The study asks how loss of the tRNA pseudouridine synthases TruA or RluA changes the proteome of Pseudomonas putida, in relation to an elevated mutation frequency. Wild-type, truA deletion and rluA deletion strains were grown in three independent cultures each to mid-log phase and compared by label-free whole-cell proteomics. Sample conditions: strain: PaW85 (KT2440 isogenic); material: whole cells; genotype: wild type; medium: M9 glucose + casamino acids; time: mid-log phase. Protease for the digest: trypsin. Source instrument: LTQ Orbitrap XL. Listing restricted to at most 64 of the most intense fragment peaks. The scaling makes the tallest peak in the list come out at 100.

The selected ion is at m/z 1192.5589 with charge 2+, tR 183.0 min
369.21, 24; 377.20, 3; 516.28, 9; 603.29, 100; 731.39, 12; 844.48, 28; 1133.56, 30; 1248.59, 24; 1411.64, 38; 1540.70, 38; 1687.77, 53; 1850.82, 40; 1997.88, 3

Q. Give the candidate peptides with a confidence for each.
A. AITTFYFEYDSSDLKPEAMR - 99%

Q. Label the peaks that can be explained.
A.
377.20	y3
603.29	y5
731.39	y6
844.48	y7
1133.56	y10
1248.59	y11
1411.64	y12
1540.70	y13
1687.77	y14
1850.82	y15
1997.88	y16
369.21	b4-H2O
516.28	b5-H2O